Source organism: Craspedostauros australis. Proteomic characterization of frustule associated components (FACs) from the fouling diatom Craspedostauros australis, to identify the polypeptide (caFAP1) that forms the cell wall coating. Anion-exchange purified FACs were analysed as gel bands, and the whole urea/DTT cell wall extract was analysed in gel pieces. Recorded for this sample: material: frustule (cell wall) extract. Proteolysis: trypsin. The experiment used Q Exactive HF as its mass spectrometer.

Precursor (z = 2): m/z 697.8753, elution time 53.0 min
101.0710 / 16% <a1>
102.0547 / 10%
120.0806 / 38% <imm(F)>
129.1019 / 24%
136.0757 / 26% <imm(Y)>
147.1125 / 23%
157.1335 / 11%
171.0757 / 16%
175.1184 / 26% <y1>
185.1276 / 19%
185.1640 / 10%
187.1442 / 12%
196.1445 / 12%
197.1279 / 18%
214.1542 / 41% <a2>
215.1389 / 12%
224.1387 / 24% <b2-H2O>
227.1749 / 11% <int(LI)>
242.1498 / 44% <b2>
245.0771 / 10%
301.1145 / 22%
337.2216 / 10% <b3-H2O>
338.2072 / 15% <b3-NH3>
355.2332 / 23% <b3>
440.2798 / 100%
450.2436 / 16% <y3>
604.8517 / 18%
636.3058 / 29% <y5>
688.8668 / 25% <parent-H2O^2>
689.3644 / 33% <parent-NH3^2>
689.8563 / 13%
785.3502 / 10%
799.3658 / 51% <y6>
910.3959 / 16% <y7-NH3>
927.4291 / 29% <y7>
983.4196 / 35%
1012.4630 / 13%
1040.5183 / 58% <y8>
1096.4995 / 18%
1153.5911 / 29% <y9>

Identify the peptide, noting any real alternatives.
QLILQYADFQR
Confidence: 99%
Not ruled out: none found

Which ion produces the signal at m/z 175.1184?
The signal at m/z 175.1184 is annotated y1: the last residue (R), charge 1+.